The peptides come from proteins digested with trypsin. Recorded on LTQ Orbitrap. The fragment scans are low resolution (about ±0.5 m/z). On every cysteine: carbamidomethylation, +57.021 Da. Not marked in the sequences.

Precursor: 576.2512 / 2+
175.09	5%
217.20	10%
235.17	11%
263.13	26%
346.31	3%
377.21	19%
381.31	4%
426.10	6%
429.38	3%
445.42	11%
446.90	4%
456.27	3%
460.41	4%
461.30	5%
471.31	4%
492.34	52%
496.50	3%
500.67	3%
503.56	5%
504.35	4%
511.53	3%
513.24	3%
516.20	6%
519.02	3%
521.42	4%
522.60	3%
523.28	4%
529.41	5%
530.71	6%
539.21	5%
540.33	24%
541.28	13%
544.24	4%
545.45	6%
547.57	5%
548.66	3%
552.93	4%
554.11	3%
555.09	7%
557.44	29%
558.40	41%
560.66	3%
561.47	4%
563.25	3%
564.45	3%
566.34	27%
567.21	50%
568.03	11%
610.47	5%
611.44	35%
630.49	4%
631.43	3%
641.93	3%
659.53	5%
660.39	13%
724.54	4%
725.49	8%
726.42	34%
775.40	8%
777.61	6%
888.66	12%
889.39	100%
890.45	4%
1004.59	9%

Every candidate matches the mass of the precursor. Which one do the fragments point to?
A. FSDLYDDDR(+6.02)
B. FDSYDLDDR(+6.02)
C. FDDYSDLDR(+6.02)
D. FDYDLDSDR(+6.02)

Option D.

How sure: 95%
What each peak is: a2 235.17; b2 263.13; b3 426.10; y7++ 445.42; b4-H2O 523.28; prec-H2O++ 567.21; y5 611.44; y6 726.42; y7 889.39; y7 M+1 890.45; y8 1004.59